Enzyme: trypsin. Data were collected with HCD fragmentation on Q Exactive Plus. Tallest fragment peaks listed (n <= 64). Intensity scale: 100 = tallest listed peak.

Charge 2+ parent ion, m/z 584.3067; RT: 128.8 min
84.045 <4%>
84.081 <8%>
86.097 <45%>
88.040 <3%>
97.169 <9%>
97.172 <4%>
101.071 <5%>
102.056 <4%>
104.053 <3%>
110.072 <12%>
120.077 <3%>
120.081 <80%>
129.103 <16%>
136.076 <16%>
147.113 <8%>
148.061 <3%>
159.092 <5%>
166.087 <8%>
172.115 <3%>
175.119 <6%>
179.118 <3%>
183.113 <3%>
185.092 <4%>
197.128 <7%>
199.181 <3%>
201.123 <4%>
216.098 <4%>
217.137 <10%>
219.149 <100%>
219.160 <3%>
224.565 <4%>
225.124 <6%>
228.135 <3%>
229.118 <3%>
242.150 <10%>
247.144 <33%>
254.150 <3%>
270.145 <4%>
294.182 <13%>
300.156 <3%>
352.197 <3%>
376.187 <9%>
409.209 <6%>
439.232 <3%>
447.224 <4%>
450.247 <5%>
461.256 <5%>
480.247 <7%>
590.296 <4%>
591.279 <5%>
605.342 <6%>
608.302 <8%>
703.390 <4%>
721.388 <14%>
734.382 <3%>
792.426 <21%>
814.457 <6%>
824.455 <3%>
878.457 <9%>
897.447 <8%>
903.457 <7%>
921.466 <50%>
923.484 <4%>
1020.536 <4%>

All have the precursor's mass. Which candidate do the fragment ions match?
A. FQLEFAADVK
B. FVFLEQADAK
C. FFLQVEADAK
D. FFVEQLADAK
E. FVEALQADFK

E - FVEALQADFK.

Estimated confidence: 99%
Assigned peaks:
ion	m/z
y_1+	147.113
y_2+	294.182
y_3+	409.209
y_4+	480.247
y_5+	608.302
y_6+	721.388
y_7+	792.426
y_8+	921.466
y_9+	1020.536
b_2+	247.144
b_3+	376.187
b_4+	447.224
y_1-H2O+	129.103
y_5-H2O+	590.296
y_5-NH3+	591.279
y_8-H2O+	903.457
a_2+	219.149
internal VE-CO	201.123
internal VE	229.118
internal LQ	242.150
internal VEA	300.156
imm(E-H2O)	84.045
imm(K-NH3)	84.081
imm(L/I)	86.097
imm(D)	88.040
imm(Q)	101.071
imm(E)	102.056
imm(F)	120.081